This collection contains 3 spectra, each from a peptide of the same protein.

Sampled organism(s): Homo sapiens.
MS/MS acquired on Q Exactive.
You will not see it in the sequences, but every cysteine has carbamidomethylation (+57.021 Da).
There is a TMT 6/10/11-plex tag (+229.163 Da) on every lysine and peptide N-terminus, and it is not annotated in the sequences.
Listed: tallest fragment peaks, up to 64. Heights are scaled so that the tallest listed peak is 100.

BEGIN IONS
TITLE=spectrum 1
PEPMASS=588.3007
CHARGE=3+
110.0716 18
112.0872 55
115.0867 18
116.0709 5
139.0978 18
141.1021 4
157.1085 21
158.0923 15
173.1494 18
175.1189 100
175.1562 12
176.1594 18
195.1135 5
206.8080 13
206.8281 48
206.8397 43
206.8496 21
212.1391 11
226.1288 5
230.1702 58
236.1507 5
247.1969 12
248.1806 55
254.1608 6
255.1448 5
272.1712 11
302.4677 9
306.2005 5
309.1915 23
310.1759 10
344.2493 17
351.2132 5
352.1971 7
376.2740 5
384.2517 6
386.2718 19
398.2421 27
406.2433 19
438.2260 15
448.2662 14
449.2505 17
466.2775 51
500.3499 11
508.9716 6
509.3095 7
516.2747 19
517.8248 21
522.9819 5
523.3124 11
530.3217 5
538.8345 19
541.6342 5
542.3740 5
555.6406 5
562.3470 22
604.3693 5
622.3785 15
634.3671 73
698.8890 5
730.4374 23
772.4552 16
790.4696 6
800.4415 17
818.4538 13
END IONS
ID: RRRS[Phospho]PS[Phospho]PAPPPR
Est. probability: 99%
What each peak is:
175.1189	y1
272.1712	y2
466.2775	y4
634.3671	y6
386.2718	b1
542.3740	b2
157.1085	y1-18
158.0923	y1-17
254.1608	y2-18
255.1448	y2-17
351.2132	y3-18
352.1971	y3-17
448.2662	y4-18
449.2505	y4-17
800.4415	y8-98
384.2517	b4-98^2
516.2747	b6-98^2
555.6406	parent-98^3
112.0872	imm. R-17
230.1702	whole tag

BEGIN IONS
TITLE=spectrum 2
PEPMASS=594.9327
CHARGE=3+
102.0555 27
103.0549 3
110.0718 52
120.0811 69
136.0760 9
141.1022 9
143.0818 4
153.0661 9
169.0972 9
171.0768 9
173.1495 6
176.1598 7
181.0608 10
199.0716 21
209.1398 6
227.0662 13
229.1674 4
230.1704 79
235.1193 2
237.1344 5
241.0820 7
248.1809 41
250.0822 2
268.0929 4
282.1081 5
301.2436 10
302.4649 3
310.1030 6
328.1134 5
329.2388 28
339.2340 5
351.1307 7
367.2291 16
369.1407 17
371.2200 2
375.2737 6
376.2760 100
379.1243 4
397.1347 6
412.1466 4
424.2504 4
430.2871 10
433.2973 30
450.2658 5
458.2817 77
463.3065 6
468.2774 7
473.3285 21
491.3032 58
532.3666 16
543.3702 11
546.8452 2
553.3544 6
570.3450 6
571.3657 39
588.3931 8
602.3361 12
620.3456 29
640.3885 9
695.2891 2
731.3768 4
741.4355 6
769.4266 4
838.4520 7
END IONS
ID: VELS[Phospho]ES[Phospho]EEDK
Est. probability: 99%
What each peak is:
376.2760	y1
491.3032	y2
620.3456	y3
329.2388	b1
458.2817	b2
571.3657	b3
602.3361	y3-18
731.3768	y4-18
553.3544	b3-18
640.3885	b4-98
769.4266	b5-98
301.2436	a1
430.2871	a2
543.3702	a3
102.0555	imm. E
230.1704	whole tag

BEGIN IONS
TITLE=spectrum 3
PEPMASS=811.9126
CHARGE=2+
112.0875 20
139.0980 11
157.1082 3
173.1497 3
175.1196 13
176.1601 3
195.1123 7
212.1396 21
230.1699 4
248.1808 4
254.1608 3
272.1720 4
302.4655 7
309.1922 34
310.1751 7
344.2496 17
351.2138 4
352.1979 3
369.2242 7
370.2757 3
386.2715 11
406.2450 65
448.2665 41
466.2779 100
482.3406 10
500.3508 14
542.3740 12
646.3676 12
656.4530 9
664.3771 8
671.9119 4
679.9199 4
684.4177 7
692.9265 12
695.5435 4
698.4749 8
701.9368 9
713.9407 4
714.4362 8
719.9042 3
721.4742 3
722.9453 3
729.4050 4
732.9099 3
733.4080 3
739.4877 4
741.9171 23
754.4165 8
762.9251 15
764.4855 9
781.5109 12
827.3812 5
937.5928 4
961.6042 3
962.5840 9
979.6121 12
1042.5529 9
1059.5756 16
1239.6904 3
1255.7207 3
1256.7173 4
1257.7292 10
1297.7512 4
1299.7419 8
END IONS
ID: RRRT[Phospho]PT[Phospho]PPPR
Est. probability: 99%
What each peak is:
175.1196	y1
272.1720	y2
369.2242	y3
466.2779	y4
386.2715	b1
542.3740	b2
698.4749	b3
157.1082	y1-18
254.1608	y2-18
351.2138	y3-18
352.1979	y3-17
448.2665	y4-18
646.3676	y6-98
827.3812	y7-98
781.5109	b4-98
1059.5756	b6-98
762.9251	parent-98^2
112.0875	imm. R-17
230.1699	whole tag

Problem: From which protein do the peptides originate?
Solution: Serine/arginine repetitive matrix protein 1 (SRRM1, Q8IYB3).

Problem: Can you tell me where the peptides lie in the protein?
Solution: VELSESEEDK (460-469), RRRSPSPAPPPR (557-568), RRRTPTPPPR (569-578).

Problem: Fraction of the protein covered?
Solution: Of 904 residues, they cover 32 (4%).